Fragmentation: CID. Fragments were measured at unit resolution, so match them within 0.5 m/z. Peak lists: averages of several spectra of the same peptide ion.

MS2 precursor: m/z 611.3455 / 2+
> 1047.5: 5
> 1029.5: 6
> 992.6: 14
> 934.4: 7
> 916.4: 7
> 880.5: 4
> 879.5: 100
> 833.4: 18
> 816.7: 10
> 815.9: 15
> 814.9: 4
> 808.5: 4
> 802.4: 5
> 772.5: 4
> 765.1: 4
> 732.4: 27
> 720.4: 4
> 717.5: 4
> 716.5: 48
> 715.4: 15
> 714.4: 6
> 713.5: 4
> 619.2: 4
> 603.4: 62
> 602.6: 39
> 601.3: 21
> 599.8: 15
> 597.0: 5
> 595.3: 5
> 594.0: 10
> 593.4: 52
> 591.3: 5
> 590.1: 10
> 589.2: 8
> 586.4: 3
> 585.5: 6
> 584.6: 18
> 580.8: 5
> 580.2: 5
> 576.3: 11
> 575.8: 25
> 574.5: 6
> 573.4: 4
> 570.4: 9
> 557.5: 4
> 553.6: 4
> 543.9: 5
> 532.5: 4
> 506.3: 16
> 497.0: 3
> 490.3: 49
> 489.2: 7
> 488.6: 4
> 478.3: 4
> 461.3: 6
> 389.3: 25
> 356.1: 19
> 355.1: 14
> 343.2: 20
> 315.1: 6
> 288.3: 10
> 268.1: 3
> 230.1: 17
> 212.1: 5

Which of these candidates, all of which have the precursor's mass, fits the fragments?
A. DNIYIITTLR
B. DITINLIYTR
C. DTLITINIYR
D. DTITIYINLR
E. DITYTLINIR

DNIYIITTLR, labeled A.

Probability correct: 99%
Peak assignments: b2-H2O 212.1 | b2 230.1 | y2 288.3 | a3 315.1 | b3 343.2 | y3 389.3 | a4 478.3 | b4-NH3 489.2 | y4 490.3 | y8(2+) 497.0 | b4 506.3 | b5-H2O 601.3 | precursor-H2O(2+) 602.6 | y5 603.4 | b5 619.2 | b6-H2O 714.4 | b6-NH3 715.4 | y6 716.5 | y6+i 717.5 | b6 732.4 | b7 833.4 | y7 879.5 | y7+i 880.5 | b8-H2O 916.4 | b8 934.4 | y8 992.6 | b9-H2O 1029.5 | b9 1047.5